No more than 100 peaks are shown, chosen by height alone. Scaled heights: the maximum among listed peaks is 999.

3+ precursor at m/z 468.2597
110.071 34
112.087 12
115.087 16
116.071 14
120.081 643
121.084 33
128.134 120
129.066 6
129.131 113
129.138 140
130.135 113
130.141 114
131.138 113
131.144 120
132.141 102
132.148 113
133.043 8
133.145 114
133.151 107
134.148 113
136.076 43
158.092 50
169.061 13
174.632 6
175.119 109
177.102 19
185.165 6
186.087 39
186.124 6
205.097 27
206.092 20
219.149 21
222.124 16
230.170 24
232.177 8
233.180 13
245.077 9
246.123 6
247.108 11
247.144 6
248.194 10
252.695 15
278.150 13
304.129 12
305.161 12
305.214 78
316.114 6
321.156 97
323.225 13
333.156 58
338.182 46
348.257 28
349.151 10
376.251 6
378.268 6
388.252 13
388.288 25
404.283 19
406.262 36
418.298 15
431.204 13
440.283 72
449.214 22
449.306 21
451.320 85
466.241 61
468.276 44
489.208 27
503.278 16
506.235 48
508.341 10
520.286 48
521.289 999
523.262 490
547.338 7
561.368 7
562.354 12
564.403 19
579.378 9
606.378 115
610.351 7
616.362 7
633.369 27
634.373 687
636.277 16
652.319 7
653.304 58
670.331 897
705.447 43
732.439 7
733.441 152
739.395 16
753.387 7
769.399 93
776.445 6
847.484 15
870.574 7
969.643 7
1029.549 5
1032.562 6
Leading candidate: (+304.21)-TDLVFGQYR, probability 0.99
Mods: a TMTpro tag on the N-terminus
Precursor error: -0.3 ppm
Explained intensity: 88%
Cleavages seen: 8 of 8
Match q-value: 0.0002
Residues whose order the peaks leave open: none
Annotated peaks: Imm-R-NH3 (112.087); Imm-F (120.081); Imm-F 13C (121.084); reporter ion (128.134); reporter ion (129.131); reporter ion (129.138); reporter ion (130.135); reporter ion (130.141); reporter ion (131.138); reporter ion (131.144); reporter ion (132.141); reporter ion (132.148); reporter ion (133.145); reporter ion (133.151); reporter ion (134.148); Imm-Y (136.076); y1-NH3 (158.092); y1 (175.119); internal-FG-CO (177.102); internal-GQ (186.087); internal-FG (205.097); internal-VF-CO (219.149); internal-VF (247.144); whole tag (305.214); y2-NH3 (321.156); internal-FGQ (333.156); y2 (338.182); internal-GQY (349.151); a1 (378.268); b1 (406.262); y3-NH3 (449.214); y3 (466.241); b2-H2O (503.278); y4-NH3 (506.235); b2 (521.289); y4 (523.262); a3 (606.378); b3-H2O (616.362); b3 (634.373); y5-NH3 (653.304); y5 (670.331); a4 (705.447); b4 (733.441); y6 (769.399)

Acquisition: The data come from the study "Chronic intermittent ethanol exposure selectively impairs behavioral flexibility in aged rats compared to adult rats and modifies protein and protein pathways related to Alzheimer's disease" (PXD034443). Sample: Rattus norvegicus. Sample conditions: material: hippocampus; time: aged (70 weeks old at start); tmt mix: ethanol gavage and water gavage rats; fraction: 8. The digest was prepared with trypsin. Acquired on Q Exactive HF.